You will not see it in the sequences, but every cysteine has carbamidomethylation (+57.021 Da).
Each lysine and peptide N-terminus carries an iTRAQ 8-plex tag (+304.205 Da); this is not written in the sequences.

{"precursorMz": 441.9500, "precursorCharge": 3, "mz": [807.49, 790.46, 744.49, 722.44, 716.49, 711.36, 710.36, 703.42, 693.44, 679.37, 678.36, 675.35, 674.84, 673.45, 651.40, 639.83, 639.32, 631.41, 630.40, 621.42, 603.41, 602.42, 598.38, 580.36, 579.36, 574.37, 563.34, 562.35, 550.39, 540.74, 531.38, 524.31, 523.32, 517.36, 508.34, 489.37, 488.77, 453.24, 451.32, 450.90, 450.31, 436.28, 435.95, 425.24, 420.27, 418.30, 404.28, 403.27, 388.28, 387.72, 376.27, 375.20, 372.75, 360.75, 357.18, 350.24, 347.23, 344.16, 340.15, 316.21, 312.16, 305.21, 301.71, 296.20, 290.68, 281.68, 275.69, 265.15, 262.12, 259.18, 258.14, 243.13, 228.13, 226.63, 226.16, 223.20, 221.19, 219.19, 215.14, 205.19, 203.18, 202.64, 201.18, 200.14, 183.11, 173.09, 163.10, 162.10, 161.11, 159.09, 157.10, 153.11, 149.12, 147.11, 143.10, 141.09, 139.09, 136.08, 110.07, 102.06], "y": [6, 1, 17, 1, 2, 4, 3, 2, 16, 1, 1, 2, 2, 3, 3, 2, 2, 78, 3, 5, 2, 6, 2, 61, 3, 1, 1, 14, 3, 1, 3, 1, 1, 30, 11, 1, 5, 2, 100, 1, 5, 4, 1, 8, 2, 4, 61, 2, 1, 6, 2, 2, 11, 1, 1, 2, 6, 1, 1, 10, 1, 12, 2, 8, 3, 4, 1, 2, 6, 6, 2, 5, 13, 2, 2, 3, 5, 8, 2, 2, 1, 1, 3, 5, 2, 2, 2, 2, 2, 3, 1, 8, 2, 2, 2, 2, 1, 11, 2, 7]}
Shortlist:
* LLAAAEK (confidence 0.99)
PTMs: only the fixed ones
Mass error: -7.6 ppm
Explained intensity: 36%
Cleavages seen: 6 of 6
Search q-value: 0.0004
Observed mass: 1322.828 Da
Order not fixed by the main ion series: none
Fragment matches: y1 +K at 451.32, y1++ at 226.16, y2 +E at 580.36, y2++ at 290.68, y3 +A at 651.40, y4 +A at 722.44, b1 +L at 418.30, b2 +L at 531.38, b3 +A at 602.42, b4 +A at 673.45, b5 +A at 744.49, y2-H2O at 562.35, y2-H2O++ at 281.68, a5 at 716.49, prec-H2O+++ at 435.95, prec-NH3+++ at 436.28, immonium E at 102.06, cleaved tag at 305.21

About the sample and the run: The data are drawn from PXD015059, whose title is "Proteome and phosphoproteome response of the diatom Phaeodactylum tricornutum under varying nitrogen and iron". Species sampled: Phaeodactylum tricornutum. Conditions of this sample: material: cells. Proteins were cut into peptides with trypsin. Instrument for these spectra: LTQ Orbitrap Velos.